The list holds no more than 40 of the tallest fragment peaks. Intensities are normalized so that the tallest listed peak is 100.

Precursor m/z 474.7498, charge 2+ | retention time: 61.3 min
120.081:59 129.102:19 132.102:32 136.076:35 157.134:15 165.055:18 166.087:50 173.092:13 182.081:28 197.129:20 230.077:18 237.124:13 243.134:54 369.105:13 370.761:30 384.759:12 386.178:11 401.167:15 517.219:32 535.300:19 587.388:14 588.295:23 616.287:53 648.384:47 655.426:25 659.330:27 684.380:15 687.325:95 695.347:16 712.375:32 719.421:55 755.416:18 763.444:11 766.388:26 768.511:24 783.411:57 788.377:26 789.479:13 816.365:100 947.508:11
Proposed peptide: DNALRAAAF
Certainty: 99%
Modified residues: none
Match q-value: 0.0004
Species: Homo sapiens
Precursor neutral mass: 947.485 Da
Assigned peaks:
Imm-F: 120.081
b8: 783.411
y7: 719.421
y1: 166.087
y6: 648.384
b7: 712.375
b8-17: 766.388
y5: 535.300
a8: 755.416
b2: 230.077
b7-17: 695.347
a7: 684.380
y2: 237.124

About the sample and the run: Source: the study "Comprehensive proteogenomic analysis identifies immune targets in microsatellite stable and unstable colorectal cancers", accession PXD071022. The sample is from Homo sapiens. Sample details: material: primary tumor tissue (colon); clinical group: colorectal adenocarcinoma; extract: HLA class I peptides (W6/32 immunoprecipitation). Take into account that no protease digestion was applied to these peptides. Mass spectrometer: Orbitrap Ascend.